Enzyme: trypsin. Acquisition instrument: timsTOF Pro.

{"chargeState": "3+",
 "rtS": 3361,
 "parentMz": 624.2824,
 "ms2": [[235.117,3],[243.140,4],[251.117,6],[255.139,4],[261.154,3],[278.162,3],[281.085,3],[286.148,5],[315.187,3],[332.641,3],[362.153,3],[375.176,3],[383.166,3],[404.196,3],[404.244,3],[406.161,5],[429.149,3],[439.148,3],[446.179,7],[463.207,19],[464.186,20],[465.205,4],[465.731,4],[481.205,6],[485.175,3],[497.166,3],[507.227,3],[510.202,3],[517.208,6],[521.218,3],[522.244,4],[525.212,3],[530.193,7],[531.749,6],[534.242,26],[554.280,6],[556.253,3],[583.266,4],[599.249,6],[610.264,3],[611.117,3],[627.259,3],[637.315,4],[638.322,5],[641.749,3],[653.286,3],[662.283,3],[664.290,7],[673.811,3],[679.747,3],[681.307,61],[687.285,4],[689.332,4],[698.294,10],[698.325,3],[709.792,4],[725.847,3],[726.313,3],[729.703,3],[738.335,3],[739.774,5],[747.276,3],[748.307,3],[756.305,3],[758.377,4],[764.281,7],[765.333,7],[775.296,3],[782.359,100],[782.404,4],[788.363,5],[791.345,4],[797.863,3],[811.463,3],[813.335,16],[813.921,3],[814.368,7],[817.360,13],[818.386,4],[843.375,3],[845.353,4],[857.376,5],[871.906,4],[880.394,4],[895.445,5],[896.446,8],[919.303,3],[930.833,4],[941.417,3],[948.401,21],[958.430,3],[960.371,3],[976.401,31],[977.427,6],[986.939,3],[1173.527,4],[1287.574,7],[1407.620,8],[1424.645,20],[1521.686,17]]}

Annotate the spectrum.
463.207 y3+ +C[Carbamidomethyl]QR; 534.242 y4+ +A; 681.307 y5+ +F; 782.359 y6+ +T; 895.445 y7+ +I; 1173.527 y9+ +DY; 1287.574 y10+ +N; 1424.645 y11+ +H; 1521.686 y12+ +P; 698.294 b6+; 813.335 b7+ +D; 976.401 b8+ +Y; 286.148 y2-NH3+; 446.179 y3-NH3+; 664.290 y5-NH3+; 332.641 y5-NH3++; 765.333 y6-NH3+; 383.166 y6-NH3++; 1407.620 y11-NH3+; 788.363 y13-NH3++; 251.117 a2+; 948.401 a8+; 235.117 int PH; 464.186 int PHND

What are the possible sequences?
MFAPHNDYITFAC[Carbamidomethyl]QR
Match probability: 0.99

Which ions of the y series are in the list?
y3, y4, y5, y6, y7, y9, y10, y11 and y12.

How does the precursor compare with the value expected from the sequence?
Theoretical m/z = 624.2836, thus error = -2.0 ppm.

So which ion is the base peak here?
m/z 782.359, ion y6+, the last 6 residues (TFACQR), charge 1+.